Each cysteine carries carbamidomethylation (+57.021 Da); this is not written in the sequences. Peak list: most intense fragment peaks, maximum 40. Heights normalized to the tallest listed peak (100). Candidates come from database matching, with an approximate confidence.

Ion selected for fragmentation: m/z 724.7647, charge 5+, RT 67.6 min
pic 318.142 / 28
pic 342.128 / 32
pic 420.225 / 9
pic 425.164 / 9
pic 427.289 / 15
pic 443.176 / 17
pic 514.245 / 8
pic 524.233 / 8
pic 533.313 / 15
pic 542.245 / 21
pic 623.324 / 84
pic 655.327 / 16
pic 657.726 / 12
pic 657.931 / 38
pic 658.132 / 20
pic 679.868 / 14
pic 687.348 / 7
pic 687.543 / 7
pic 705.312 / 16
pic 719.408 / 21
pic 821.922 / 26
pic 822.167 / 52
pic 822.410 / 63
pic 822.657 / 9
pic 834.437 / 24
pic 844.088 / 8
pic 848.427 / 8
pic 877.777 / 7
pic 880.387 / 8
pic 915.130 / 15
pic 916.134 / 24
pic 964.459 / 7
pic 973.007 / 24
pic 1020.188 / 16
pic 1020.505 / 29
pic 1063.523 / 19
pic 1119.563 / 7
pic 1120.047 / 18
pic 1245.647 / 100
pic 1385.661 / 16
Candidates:
- TSFPEDTVITYKCEESFVKIPGEKDSVICLK 90%
Molecular formula: C161H255N37O53S2; Precursor error: +0.9 ppm; Bonds covered: 9 of 30; From protein: Complement decay-accelerating factor (CD55, P08174); Organism: Homo sapiens; Neutral mass: 3618.787 Da; Residues the ladder does not order: T1-E5, D6-V8, I9-K12, C13-K19, P21-K24, S26-V27, C29-K31
Peaks accounted for:
pic 318.142 / 28 b3-H2O
pic 342.128 / 32 PED internal
pic 420.225 / 9 y3
pic 425.164 / 9 ?
pic 427.289 / 15 ?
pic 443.176 / 17 PEDT internal
pic 514.245 / 8 ?
pic 524.233 / 8 ?
pic 533.313 / 15 y4
pic 542.245 / 21 PEDTV internal
pic 623.324 / 84 y11²⁺
pic 655.327 / 16 PEDTVI internal
pic 657.726 / 12 ?
pic 657.931 / 38 ?
pic 658.132 / 20 ?
pic 679.868 / 14 y12²⁺
pic 687.348 / 7 ?
pic 687.543 / 7 ?
pic 705.312 / 16 ?
pic 719.408 / 21 y6
pic 821.922 / 26 ?
pic 822.167 / 52 ?
pic 822.410 / 63 ?
pic 822.657 / 9 ?
pic 834.437 / 24 y7
pic 844.088 / 8 ?
pic 848.427 / 8 ?
pic 877.777 / 7 ?
pic 880.387 / 8 ?
pic 915.130 / 15 y23³⁺
pic 916.134 / 24 ?
pic 964.459 / 7 ?
pic 973.007 / 24 ?
pic 1020.188 / 16 y26³⁺
pic 1020.505 / 29 ?
pic 1063.523 / 19 ?
pic 1119.563 / 7 y19²⁺
pic 1120.047 / 18 ?
pic 1245.647 / 100 y11
pic 1385.661 / 16 ?

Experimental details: The sample analysed here came from Homo sapiens. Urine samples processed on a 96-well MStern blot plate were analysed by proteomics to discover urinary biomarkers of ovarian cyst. Peptides were generated by digestion with trypsin. These are HCD spectra.